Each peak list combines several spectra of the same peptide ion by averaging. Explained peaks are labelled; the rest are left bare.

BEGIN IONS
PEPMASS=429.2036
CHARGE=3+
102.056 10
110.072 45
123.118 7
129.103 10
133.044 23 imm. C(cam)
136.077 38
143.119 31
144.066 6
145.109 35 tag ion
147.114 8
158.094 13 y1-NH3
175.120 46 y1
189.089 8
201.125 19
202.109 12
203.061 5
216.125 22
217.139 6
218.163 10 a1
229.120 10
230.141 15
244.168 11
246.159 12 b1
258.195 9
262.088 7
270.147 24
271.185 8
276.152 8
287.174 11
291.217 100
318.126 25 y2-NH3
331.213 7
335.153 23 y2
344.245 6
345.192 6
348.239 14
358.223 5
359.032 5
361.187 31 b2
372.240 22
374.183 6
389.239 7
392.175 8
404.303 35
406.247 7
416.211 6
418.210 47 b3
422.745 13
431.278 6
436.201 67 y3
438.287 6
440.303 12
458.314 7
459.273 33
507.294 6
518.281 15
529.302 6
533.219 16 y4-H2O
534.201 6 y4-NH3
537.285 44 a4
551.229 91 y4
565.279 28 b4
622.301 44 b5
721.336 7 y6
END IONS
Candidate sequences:
  (itraq4)-TDGFGIDTC(cam)R, probability 99%
Modifications: an iTRAQ 4-plex tag on the N-terminus and carbamidomethylation on C9
Monoisotopic mass: 1284.5890 Da
Explained intensity: 46%
Order not shown by the fragments: none

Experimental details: The biological source of the sample is Plasmodium falciparum. Fragmentation type: HCD.